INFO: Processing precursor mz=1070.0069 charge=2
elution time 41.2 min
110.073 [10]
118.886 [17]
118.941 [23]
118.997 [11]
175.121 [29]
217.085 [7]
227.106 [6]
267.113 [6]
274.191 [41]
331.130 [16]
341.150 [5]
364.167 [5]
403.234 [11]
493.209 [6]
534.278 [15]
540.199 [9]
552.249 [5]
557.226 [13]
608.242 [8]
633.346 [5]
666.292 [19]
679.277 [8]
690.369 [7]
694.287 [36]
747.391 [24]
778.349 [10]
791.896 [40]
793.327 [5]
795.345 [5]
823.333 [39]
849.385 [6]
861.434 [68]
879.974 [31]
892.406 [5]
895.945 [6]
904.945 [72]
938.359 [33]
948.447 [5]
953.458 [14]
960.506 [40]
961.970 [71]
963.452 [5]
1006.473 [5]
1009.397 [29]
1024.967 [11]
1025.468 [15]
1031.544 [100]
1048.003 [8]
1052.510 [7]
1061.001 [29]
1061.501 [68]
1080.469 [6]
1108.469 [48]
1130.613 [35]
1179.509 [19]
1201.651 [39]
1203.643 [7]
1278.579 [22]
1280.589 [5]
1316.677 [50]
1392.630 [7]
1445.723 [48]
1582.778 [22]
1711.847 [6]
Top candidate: TDNPEHEDAVAVNGGVMEVR (prob. 0.99)
Mods: none; Molecular formula: C87H139N27O34S; Theoretical neutral mass: 2137.9698 Da; Precursor mass error: +13.7 ppm; Backbone bonds with an ion: 17 of 19; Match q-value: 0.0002; Species: Carnobacterium maltaromaticum
Annotated peaks: 110.073: immonium H; 175.121: y1; 217.085: b2; 227.106: internal-PE; 267.113: internal-EH; 274.191: y2; 331.130: b3; 341.150: internal-NPE; 364.167: internal-PEH; 403.234: y3; 493.209: internal-PEHE; 534.278: y4; 540.199: b5-17; 557.226: b5; 608.242: internal-PEHED; 633.346: y5; 666.292: a6; 679.277: internal-PEHEDA; 690.369: y6; 694.287: b6; 747.391: y7; 791.896: y15^2+; 823.333: b7; 861.434: y8; 895.945: y17-18^2+; 904.945: y17^2+; 938.359: b8; 953.458: y18-17^2+; 960.506: y9; 961.970: y18^2+; 1009.397: b9; 1031.544: y10; 1061.001: precursor-18^2+; 1061.501: precursor-17^2+; 1080.469: a10; 1108.469: b10; 1130.613: y11; 1179.509: b11; 1201.651: y12; 1278.579: b12; 1316.677: y13; 1392.630: b13; 1445.723: y14; 1582.778: y15

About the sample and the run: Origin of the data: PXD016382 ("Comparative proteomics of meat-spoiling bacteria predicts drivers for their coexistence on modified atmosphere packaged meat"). Experimental condition: material: bacterial cells; medium: meat simulation medium; time: exponential growth phase. Proteins were cut into peptides with trypsin. Measured on Q Exactive HF-X (HCD).